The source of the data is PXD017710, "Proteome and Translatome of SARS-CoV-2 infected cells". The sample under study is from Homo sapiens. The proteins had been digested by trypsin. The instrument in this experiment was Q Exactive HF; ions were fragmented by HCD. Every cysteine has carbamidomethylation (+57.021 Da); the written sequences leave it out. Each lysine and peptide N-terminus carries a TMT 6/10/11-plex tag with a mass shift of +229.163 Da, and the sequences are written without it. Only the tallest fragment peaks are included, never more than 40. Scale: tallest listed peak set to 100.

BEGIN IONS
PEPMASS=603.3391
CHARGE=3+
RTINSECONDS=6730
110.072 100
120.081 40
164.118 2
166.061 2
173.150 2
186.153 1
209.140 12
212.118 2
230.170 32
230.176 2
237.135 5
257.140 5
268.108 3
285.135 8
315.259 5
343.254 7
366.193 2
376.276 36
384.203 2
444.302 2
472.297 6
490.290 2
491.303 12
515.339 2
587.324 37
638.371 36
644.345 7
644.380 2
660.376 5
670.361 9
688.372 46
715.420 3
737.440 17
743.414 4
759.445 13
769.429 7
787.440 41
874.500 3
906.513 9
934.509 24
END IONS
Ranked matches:
1) IEDTVFHVFDK, probability 0.99
Chemical formula: C79[13C]8H132N16[15N]2O23
Theoretical neutral mass: 1806.9922 Da
Precursor mass error: +1.8 ppm
Species: Homo sapiens
Observed mass: 1806.995 Da
Order not shown by the fragments: none
Assigned peaks: immonium H 110.072 | immonium F 120.081 | int. HV-CO 209.140 | whole tag 230.170 | int. HV 237.135 | int. FH-CO 257.140 | int. FH 285.135 | a1 315.259 | b1 343.254 | y1 376.276 | int. VFH 384.203 | a2 444.302 | b2 472.297 | y2 491.303 | b3 587.324 | y3 638.371 | a4 660.376 | b4-H2O 670.361 | b4 688.372 | y4 737.440 | a5 759.445 | b5-H2O 769.429 | b5 787.440 | y5 874.500 | a6 906.513 | b6 934.509